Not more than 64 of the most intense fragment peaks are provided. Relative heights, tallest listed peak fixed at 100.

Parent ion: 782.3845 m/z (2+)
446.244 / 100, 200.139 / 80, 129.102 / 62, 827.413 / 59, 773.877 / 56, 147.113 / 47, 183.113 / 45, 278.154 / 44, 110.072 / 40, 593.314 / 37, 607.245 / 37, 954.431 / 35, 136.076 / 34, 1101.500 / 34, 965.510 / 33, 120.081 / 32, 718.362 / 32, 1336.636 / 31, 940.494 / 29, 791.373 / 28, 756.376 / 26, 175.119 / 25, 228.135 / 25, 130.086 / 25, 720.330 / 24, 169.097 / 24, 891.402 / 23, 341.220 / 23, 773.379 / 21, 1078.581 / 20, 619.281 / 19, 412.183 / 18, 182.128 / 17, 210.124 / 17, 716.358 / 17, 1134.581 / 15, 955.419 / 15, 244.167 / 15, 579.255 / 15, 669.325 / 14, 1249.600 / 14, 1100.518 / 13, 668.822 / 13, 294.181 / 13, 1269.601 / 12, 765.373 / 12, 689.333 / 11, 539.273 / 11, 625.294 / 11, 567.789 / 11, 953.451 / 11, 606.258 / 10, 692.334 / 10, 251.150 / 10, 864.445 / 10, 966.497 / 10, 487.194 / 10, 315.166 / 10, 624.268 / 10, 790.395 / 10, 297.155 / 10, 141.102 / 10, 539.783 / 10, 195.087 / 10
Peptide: QVSN(deam)GHIAYFPAMK (confidence 99%)
Mods: deamidation on N4
Molecular formula: C71H106N18O20S
Calculated monoisotopic mass: 1562.7551 Da
Share of listed intensity explained: 77%
Protein's organism: Homo sapiens
Neutral mass: 1562.754 Da
Residues the ladder does not order: P11-A12
Fragment matches: 110.072 = Imm-H | 120.081 = Imm-F | 129.102 = y1-H2O | 130.086 = y1-NH3 | 136.076 = Imm-Y | 141.102 = internal PA-CO | 147.113 = y1 | 169.097 = internal PA | 195.087 = internal GH | 200.139 = a2 | 210.124 = b2-H2O | 228.135 = b2 | 251.150 = internal HI | 278.154 = y2 | 297.155 = b3-H2O | 315.166 = b3 | 412.183 = b4-H2O | 446.244 = y4 | 539.273 = y9++ | 567.789 = y10++ | 593.314 = y5 | 606.258 = b6-H2O | 607.245 = b6-NH3 | 624.268 = b6 | 625.294 = y11++ | 668.822 = y12++ | 669.325 = y12++ M+1 | 718.362 = y13++ | 720.330 = b7-NH3 | 756.376 = y6 | 773.379 = prec-H2O++ | 773.877 = prec-NH3++ | 790.395 = b8-H2O | 791.373 = b8-NH3 | 827.413 = y7 | 940.494 = y8 | 953.451 = b9-H2O | 954.431 = b9-NH3 | 1100.518 = b10-H2O | 1101.500 = b10-NH3 | 1134.581 = y10 | 1249.600 = y11 | 1269.601 = b12-NH3 | 1336.636 = y12

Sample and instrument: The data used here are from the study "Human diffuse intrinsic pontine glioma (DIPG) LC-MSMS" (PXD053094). The sample analysed here came from Homo sapiens. The sample: material: anti-Flag immunoprecipitate from whole-cell lysate; extract: Flag affinity pull-down, SDS-PAGE gel bands. The digesting enzyme was trypsin. The measurements used Q Exactive HF as the mass spectrometer and HCD for fragmentation.